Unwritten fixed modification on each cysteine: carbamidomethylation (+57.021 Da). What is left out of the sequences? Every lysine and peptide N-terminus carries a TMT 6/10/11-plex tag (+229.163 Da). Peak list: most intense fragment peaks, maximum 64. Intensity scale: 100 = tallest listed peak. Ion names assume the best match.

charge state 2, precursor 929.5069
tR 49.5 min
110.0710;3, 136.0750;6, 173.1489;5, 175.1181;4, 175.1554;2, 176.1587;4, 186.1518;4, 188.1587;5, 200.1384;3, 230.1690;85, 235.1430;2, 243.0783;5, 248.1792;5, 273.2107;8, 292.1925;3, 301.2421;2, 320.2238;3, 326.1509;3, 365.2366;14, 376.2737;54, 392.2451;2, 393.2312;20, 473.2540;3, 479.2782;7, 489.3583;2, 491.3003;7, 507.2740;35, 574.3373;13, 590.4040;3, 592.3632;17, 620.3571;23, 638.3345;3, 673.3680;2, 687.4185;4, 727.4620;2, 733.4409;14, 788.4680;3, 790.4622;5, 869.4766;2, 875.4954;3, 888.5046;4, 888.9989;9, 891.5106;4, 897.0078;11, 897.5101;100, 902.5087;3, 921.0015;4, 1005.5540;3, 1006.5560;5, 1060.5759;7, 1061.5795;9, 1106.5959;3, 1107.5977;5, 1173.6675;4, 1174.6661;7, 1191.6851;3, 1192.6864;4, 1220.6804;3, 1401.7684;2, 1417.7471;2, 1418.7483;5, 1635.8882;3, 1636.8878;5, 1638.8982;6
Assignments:
y1	376.27
y2	491.30
y3	638.33
b1	393.23
b2	507.27
b3	620.36
b4	733.44
b5	790.46
b6	891.51
b7	1005.55
b8	1106.60
y3-CH4SO	574.34
y4-CH4SO	687.42
y5-CH4SO	788.47
y6-CH4SO	902.51
y8-CH4SO	1060.58
y9-CH4SO	1173.67
b11-CH4SO	1417.75
a1	365.24
a2	479.28
a3	592.36
parent-CH4SO++	897.01
Y immonium	136.08
whole tag	230.17
parent-CH4SO++ isotope	897.51
b7 isotope	1006.56
y8-CH4SO isotope	1061.58
b8 isotope	1107.60
y9-CH4SO isotope	1174.67
b11-CH4SO isotope	1418.75
Ranked matches:
  YNILGTNTIM[Oxidation]DK at M+1 - strong, 85%
Mods: oxidation on M10
Calculated mass: 1856.0119 Da
Cleavages seen: 11 of 11
Protein match: Heterogeneous nuclear ribonucleoprotein U (Hnrnpu, Q8VEK3)
Residues: 501-512

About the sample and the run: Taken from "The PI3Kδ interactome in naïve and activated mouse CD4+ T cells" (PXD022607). Species: Mus musculus. Digestion protease: trypsin. The instrument was Q Exactive Plus, and the fragmentation method was HCD.